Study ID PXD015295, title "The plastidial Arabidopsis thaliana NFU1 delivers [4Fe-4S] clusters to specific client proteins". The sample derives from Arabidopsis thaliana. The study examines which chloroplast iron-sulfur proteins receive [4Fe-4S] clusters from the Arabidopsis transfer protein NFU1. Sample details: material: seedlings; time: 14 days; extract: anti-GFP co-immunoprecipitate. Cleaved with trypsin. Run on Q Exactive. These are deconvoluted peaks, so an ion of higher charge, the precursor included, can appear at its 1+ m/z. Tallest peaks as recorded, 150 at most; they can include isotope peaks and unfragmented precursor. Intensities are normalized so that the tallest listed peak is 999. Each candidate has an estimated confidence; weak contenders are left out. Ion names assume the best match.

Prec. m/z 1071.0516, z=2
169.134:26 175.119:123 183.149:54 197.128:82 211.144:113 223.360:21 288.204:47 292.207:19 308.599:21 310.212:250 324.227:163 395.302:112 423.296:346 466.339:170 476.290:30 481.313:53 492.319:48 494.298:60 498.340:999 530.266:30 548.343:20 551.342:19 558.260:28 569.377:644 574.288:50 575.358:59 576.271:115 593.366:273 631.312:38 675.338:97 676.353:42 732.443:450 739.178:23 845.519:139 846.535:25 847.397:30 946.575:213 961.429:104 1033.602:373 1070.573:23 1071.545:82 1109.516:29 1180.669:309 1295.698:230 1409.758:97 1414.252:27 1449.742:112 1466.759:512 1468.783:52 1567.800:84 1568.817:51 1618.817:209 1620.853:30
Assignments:
169.134	a2
175.119	y1
183.149	int PI-CO
197.128	b2
211.144	int PI
288.204	y2
310.212	b3
324.227	int PII
395.302	a4
423.296	b4
481.313	y4-NH3
498.340	y4
569.377	y5
574.288	b5
576.271	int PIIC[Trioxidation]T
675.338	b6
732.443	y6
845.519	y7
946.575	y8
961.429	b9
1033.602	y9
1180.669	y10
1295.698	y11
1449.742	y13-NH3
1466.759	y13
1567.800	y14
1568.817	y14 M+1
Top candidate: VPIIC[Trioxidation]TGNDFSTLYAPLIR, fairly confident, 90%
Precursor mass error: +0.6 ppm; Share of listed intensity explained: 80%; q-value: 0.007; Observed mass: 2140.089 Da; Residues the ladder does not order: V1-P2, G7-N8, P16-L17